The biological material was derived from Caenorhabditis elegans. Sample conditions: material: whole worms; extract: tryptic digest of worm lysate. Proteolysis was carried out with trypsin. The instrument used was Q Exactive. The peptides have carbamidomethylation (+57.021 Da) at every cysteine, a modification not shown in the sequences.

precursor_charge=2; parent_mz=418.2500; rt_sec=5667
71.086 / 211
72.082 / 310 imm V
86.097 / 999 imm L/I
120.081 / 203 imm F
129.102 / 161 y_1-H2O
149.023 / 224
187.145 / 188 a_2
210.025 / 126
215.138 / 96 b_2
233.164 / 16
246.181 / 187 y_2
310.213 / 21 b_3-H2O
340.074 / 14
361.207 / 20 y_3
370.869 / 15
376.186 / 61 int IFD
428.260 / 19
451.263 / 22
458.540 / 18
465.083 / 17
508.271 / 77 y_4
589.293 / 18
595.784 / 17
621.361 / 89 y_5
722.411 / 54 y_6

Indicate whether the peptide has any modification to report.
No.

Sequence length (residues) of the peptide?
The peptide is 7 residues long.

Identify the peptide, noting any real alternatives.
LTIFDVK
Posterior probability: 99%

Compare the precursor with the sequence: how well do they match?
Calculated m/z: 418.2498; error: +0.4 ppm.

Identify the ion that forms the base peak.
m/z 86.097: imm L/I, the immonium ion of leucine or isoleucine.

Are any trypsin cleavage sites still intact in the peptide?
Zero.

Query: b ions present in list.
b2.